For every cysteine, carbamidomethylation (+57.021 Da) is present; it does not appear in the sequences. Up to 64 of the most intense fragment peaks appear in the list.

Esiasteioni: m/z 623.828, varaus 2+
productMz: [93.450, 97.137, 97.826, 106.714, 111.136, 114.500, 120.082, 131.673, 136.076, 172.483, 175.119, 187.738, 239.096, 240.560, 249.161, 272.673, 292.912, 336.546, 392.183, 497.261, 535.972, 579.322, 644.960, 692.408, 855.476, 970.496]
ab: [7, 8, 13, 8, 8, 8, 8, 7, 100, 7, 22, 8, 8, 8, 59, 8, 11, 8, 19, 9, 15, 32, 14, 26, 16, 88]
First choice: LYDYLYQLR
Match confidence: 0.99
Close rivals: none
Modifications: none
Elemental formula: C60H87N13O16
Intensity explained: 69%
Neutral mass: 1245.641 Da
Order not shown by the fragments: L1-Y2, Y6-L8
Peak annotations: imm(Y) = 136.076, y1 = 175.119, a2 = 249.161, b3 = 392.183, y4 = 579.322, y5 = 692.408, y6 = 855.476, y7 = 970.496

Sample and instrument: Source organism: Pseudomonas aeruginosa BWHPSA046. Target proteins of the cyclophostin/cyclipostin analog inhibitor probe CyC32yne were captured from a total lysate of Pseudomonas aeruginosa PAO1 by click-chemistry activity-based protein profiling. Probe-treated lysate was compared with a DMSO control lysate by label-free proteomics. Sample details: strain: PAO1; material: total cell lysate; extract: streptavidin enrichment of desthiobiotin-clicked proteins. The proteins were cleaved with trypsin. Instrument of acquisition: Q Exactive Plus. Fragment m/z values are singly charged equivalents where a charge could be assigned, and as recorded otherwise.